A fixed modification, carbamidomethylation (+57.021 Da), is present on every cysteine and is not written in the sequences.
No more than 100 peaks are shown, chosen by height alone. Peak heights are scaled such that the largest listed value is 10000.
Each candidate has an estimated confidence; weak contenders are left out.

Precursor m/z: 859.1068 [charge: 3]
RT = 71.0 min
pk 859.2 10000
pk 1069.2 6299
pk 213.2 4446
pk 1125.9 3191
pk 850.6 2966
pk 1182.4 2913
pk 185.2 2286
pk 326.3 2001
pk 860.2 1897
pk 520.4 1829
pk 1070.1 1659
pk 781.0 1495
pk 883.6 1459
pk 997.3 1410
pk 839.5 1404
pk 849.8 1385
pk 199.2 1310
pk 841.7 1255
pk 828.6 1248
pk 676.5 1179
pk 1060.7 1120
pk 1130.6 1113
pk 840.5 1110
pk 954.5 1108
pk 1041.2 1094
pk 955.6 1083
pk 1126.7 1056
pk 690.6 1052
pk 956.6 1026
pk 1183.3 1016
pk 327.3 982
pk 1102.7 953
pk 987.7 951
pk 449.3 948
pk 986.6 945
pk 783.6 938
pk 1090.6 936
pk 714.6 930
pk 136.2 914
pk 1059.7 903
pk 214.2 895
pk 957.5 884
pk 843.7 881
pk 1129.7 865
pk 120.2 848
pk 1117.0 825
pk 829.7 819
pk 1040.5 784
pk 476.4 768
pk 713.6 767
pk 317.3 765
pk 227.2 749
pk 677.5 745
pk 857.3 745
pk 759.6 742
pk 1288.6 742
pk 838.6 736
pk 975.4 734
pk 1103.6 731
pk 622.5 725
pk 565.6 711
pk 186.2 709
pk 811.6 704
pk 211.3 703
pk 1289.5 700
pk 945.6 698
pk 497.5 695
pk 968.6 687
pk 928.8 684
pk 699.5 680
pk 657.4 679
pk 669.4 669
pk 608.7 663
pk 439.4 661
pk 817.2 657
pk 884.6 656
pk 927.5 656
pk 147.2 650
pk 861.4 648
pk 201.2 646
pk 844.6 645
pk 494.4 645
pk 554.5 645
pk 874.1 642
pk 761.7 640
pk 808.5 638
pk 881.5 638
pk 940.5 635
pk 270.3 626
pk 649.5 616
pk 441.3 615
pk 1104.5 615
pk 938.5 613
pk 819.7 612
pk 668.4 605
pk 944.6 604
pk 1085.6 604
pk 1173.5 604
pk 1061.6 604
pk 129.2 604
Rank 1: VLILGSGGLSIGQAGEFDYSGSQAVK with a sodium ion in place of a proton (+21.982 Da) (unlocalised), probability 0.90
Organism: Homo sapiens; Observed mass: 2574.299 Da
Matched peaks:
* 120.2 = imm(F)
* 129.2 = y1-H2O
* 136.2 = imm(Y)
* 147.2 = y1
* 185.2 = a2
* 213.2 = b2
* 317.3 = y3
* 326.3 = b3
* 439.4 = b4
* 622.5 = b7-H2O
* 676.5 = y7
* 783.6 = y15++
* 811.6 = b17++
* 839.5 = y8
* 883.6 = y17++
* 954.5 = y9
* 968.6 = y19++
* 997.3 = y20++
* 1069.2 = y22++
* 1125.9 = y23++
* 1182.4 = y24++

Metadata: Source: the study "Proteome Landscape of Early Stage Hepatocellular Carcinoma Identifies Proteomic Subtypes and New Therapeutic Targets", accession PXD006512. The sample was taken from Homo sapiens. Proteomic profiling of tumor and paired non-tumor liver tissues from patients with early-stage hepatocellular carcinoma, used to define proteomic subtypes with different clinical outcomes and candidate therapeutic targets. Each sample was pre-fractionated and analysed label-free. The digestion used trypsin. Fragment spectra were generated by HCD and measured on Orbitrap Fusion. Fragments were measured at unit resolution, so match them within 0.5 m/z.